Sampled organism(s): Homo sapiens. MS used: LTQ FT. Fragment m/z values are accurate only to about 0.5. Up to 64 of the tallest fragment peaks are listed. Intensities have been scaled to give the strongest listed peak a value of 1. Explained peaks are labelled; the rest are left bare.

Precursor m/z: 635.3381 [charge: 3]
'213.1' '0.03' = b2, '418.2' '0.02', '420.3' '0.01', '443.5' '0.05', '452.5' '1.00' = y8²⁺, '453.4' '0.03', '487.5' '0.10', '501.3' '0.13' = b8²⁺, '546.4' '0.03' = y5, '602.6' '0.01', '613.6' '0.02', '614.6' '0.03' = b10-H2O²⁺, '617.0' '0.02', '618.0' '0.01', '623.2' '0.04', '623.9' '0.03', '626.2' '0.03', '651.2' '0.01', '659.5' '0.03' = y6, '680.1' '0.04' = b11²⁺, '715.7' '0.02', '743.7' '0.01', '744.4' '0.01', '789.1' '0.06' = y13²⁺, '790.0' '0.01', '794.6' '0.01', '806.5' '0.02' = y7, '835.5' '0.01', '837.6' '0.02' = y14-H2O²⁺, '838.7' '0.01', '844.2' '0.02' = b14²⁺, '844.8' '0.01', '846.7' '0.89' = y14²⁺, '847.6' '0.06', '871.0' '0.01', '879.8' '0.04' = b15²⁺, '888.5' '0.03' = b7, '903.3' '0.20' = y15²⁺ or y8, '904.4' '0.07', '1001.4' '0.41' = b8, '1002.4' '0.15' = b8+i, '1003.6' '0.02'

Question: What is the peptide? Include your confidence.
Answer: VLDFEHFLPM(+15.99)LQTVAK
Estimated confidence: 95%
Competing matches: VLDFEHFLP(+15.99)MLQTVAK, probability 5%